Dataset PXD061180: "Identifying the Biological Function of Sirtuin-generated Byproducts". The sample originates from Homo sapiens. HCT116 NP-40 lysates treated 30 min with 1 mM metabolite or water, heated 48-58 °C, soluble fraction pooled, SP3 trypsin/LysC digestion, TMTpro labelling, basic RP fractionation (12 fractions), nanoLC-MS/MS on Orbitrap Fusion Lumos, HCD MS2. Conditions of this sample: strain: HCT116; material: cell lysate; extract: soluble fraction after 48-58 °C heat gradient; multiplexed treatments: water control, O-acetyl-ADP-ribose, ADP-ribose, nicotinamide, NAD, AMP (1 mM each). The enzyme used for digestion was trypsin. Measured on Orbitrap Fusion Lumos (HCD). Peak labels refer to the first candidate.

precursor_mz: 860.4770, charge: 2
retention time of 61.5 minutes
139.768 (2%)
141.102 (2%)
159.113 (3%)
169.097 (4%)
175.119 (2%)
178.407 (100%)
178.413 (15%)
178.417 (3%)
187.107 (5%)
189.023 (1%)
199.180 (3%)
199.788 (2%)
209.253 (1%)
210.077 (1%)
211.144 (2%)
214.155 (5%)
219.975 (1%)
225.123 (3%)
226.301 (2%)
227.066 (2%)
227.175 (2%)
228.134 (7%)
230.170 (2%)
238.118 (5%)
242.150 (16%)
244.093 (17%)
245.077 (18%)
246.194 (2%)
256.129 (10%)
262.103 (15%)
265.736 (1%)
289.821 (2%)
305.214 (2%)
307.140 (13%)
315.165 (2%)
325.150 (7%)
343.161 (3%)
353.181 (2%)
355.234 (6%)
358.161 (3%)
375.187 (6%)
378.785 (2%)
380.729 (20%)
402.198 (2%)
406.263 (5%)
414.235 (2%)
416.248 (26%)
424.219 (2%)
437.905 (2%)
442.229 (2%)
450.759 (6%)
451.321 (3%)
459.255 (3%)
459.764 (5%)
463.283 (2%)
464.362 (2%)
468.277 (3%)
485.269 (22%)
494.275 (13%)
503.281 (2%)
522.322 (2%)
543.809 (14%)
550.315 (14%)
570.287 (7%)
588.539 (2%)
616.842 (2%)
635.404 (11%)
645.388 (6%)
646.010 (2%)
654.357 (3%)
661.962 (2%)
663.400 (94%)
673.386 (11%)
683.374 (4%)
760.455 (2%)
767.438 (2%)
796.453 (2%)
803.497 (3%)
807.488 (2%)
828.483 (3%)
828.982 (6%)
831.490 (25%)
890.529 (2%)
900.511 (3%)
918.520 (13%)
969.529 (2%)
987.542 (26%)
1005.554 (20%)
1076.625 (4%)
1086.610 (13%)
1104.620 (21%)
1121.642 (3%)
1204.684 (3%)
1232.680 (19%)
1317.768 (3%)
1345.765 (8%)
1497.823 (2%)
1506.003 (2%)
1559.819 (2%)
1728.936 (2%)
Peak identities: 141.102 is internal PA-CO, 159.113 is internal SV-CO, 169.097 is internal PA, 187.107 is internal SV, 199.180 is internal LL-CO, 211.144 is internal LP, 214.155 is internal QL-CO, 227.175 is internal LL, 228.134 is internal VQ, 238.118 is internal PAS-H2O, 242.150 is internal QL, 244.093 is y2-H2O, 245.077 is y2-NH3, 256.129 is internal PAS, 262.103 is y2, 305.214 is cleaved tag, 315.165 is internal SVQ, 343.161 is internal PASS, 355.234 is internal QLL, 358.161 is y3-NH3, 375.187 is y3, 402.198 is internal SSVQ, 406.263 is b1, 442.229 is internal PASSV, 463.283 is b2, 522.322 is a3, 550.315 is b3, 570.287 is internal PASSVQ, 635.404 is a4, 645.388 is b4-H2O, 663.400 is b4, 760.455 is b5, 803.497 is a6, 831.490 is b6, 890.529 is a7, 900.511 is b7-H2O, 918.520 is b7, 987.542 is b8-H2O, 1005.554 is b8, 1076.625 is a9, 1086.610 is b9-H2O, 1104.620 is b9, 1204.684 is a10, 1232.680 is b10, 1317.768 is a11, 1345.765 is b11
Suggested sequence: [TMTpro]-TGSLPASSVQLLQD [0.99]
Formula: C68[13C]7H127N17[15N]2O26
Calculated monoisotopic mass: 1718.9375 Da
Matched intensity: 57%
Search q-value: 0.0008
Protein match: Arf-GAP with SH3 domain, ANK repeat and PH domain-containing protein 3 (ASAP3, Q8TDY4)
Neutral mass: 1718.939 Da